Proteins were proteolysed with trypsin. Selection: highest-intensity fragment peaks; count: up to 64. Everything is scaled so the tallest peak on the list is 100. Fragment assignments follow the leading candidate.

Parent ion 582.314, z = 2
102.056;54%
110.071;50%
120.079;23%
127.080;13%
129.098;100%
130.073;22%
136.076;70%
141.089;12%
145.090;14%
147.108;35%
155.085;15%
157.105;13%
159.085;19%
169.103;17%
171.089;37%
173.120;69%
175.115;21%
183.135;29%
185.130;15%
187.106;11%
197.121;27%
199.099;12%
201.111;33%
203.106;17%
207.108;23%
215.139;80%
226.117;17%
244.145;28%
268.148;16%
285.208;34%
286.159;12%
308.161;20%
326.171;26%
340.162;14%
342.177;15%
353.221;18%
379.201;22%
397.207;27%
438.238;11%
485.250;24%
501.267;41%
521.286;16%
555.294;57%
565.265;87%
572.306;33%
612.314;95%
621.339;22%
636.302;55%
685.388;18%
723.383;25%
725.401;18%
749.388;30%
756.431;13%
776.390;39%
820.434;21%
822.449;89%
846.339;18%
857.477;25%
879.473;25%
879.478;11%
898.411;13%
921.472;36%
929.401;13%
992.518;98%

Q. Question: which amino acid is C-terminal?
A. Serine, i.e. S.

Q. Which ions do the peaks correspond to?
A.
  110.071 immonium H
  203.106 y2
  340.162 y3
  342.177 b3
  521.286 b10-NH3^2
  612.314 b6
  723.383 y7
  725.401 b7
  822.449 y8

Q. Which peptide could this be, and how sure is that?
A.
* VNQVGNIVHPS (prob. 0.98)

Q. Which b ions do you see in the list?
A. b3, b6 and b7.

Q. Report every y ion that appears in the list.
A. y2, y3, y7 and y8.